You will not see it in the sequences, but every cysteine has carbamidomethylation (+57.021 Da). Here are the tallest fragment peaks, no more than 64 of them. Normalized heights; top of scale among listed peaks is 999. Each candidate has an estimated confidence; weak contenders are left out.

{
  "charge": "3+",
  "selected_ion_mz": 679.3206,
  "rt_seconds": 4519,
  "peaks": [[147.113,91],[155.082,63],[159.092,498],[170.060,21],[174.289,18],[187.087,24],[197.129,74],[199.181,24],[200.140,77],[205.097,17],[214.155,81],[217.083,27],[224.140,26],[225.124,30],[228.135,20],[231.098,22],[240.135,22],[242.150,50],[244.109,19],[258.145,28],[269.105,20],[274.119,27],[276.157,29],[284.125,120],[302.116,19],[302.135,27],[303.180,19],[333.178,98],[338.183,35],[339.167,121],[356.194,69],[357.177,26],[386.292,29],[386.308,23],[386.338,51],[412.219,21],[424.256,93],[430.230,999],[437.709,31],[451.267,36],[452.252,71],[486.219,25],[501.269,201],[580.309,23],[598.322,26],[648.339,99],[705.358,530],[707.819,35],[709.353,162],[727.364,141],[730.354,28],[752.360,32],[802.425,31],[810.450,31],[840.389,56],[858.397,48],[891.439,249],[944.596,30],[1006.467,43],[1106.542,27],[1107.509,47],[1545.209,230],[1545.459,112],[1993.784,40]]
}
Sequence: QINIEEMATDWGFAPGEK
Posterior probability: 0.99
Modifications: none
Molecular formula: C90H134N22O30S
Calculated monoisotopic mass: 2034.9357 Da
Precursor mass error: +2.1 ppm
Intensity explained: 80%
Neutral mass: 2034.940 Da
Interpreted peaks: 147.113 -> y1, 276.157 -> y2, 333.178 -> y3, 430.230 -> y4, 501.269 -> y5, 648.339 -> y6, 705.358 -> y7, 891.439 -> y8, 1006.467 -> y9, 1107.509 -> y10, 242.150 -> b2, 356.194 -> b3, 598.322 -> b5, 727.364 -> b6, 858.397 -> b7, 258.145 -> y2-H2O, 412.219 -> y4-H2O, 437.709 -> y8-NH3^2, 224.140 -> b2-H2O, 225.124 -> b2-NH3, 338.183 -> b3-H2O, 339.167 -> b3-NH3, 451.267 -> b4-H2O, 452.252 -> b4-NH3, 580.309 -> b5-H2O, 709.353 -> b6-H2O, 840.389 -> b7-H2O, 214.155 -> a2, 155.082 -> internal PG, 200.140 -> internal IN-CO, 205.097 -> internal GF, 217.083 -> internal TD, 228.135 -> internal IN, 244.109 -> internal WG, 274.119 -> internal DW-CO, 284.125 -> internal PGE, 302.116 -> internal DW, 357.177 -> internal NIE, 486.219 -> internal NIEE, 159.092 -> immonium W

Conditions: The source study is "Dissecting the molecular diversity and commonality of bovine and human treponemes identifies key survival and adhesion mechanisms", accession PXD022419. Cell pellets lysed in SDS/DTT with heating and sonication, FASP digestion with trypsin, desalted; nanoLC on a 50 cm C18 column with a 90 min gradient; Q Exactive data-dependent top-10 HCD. Experimental condition: organism: Treponema phagedenis; material: cell pellet. Proteins were cut into peptides with trypsin. Note that the instrument was Q Exactive.